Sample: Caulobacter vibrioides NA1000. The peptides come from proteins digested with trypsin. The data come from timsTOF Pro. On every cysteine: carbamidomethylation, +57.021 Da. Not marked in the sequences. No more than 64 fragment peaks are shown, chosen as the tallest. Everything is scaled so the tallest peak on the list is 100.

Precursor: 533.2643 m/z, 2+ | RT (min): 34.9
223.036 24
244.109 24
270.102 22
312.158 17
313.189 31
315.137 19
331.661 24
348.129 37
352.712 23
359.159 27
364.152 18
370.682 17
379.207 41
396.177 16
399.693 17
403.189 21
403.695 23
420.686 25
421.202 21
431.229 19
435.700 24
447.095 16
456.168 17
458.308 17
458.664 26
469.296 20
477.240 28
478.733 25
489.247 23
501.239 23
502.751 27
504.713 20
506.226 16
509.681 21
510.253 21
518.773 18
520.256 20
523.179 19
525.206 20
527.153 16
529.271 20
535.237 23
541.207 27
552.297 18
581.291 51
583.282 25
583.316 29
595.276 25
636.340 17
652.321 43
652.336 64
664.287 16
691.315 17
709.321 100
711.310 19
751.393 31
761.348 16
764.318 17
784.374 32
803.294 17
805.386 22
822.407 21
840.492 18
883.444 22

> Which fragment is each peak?
244.109 is b2 | 379.207 is y3 | 403.189 is y7-17(2+) | 595.276 is y5 | 691.315 is y6-18 | 709.321 is y6 | 805.386 is y7-17 | 822.407 is y7

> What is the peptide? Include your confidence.
GWINTDGFR
Est. probability: 0.90

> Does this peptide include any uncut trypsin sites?
There are none.